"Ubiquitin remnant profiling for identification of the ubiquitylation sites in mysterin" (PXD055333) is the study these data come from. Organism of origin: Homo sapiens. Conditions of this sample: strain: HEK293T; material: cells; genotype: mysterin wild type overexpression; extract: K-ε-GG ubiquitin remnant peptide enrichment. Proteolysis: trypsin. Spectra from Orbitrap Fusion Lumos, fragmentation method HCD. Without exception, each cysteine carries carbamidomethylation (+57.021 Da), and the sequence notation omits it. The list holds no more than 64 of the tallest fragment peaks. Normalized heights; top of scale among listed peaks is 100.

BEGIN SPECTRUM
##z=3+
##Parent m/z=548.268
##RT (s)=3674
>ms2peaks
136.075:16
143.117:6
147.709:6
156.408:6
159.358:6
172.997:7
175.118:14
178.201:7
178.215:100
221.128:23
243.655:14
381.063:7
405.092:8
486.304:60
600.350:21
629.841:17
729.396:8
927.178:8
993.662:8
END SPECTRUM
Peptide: TFK(gg)MEYENPITR (strong)
Calculated mass: 1641.7821 Da; Explained intensity: 46%; Bond coverage: 4 of 11; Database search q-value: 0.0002; Source protein: DNA excision repair protein ERCC-6-like (ERCC6L, Q2NKX8); Taxon: Homo sapiens; Neutral mass: 1641.782 Da; Stretches of unproven order: T1-Y6, P9-T11
What each peak is: 175.118 -> y1 | 486.304 -> y4 | 243.655 -> y4^2 | 600.350 -> y5 | 729.396 -> y6 | 221.128 -> a2 | 136.075 -> immonium Y